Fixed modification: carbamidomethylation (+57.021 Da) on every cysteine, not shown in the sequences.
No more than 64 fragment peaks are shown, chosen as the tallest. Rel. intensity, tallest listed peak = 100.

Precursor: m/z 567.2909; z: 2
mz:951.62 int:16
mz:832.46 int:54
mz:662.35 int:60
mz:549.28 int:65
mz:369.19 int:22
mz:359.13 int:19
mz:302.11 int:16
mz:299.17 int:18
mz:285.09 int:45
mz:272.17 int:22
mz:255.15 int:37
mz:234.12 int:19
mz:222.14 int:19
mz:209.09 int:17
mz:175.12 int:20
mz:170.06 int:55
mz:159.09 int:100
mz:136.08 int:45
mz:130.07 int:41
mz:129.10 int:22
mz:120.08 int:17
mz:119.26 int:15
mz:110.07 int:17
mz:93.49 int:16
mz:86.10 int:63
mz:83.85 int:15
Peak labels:
ion	m/z
y1	175.12
y2	272.17
y4	549.28
y5	662.35
y7	832.46
b2	302.11
b3	359.13
y2-17	255.15
y3-17	369.19
imm L/I	86.10
imm Y	136.08
imm W	159.09
ID: WDGLIYNPR
Estimated confidence: 99%
Mods: none
Formula: C53H76N14O14
Calculated mass: 1132.5665 Da
Mass error: +0.6 ppm
Share of listed intensity explained: 61%
Bond coverage: 6 of 8
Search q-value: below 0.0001
Protein: Cell wall-associated serine protease PrtA (prtA, A0A0H2ZRA8)
Organism: Streptococcus pneumoniae
Order not shown by the fragments: W1-D2, Y6-N7

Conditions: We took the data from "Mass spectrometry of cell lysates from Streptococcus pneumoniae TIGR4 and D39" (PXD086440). The study's record names Streptococcus pneumoniae TIGR4 and Streptococcus pneumoniae D39. Experimental condition: strain: TIGR4; genotype: wild type; material: cell lysate; extract: size-exclusion fractions 4-5, >10 kDa, SDS-PAGE band. Enzyme: trypsin. Instrument: Q Exactive HF.